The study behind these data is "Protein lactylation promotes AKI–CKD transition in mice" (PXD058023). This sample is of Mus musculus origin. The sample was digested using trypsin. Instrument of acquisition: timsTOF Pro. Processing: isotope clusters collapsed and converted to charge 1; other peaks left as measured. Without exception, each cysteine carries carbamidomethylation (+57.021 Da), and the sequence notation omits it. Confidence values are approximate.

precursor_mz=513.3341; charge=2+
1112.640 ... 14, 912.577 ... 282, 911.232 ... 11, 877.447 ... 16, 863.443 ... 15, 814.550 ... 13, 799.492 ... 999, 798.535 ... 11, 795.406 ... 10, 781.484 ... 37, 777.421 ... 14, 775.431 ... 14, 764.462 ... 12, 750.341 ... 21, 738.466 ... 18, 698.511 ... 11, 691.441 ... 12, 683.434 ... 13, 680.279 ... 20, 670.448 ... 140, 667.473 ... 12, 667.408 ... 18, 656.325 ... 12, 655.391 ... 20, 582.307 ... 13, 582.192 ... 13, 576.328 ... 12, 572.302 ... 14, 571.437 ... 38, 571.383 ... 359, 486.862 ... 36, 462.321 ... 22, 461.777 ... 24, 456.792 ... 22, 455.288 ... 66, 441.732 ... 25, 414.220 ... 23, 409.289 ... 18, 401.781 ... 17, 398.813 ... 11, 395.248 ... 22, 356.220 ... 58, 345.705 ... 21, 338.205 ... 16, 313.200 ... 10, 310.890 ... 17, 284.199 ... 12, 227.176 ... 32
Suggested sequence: ILEVPK[hydroxyisobutyryl]LK
Probability: 0.75
Alternative assignments: ILEVPKLK[hydroxyisobutyryl] 0.15
Neutral mass: 1024.654 Da
Fragment assignments for the first candidate: b2 = 227.176, b3-H2O = 338.205, b3 = 356.220, b4 = 455.288, y7^2 = 456.792, y4 = 571.383, y5 = 670.448, y6-H2O = 781.484, y6 = 799.492, y7 = 912.577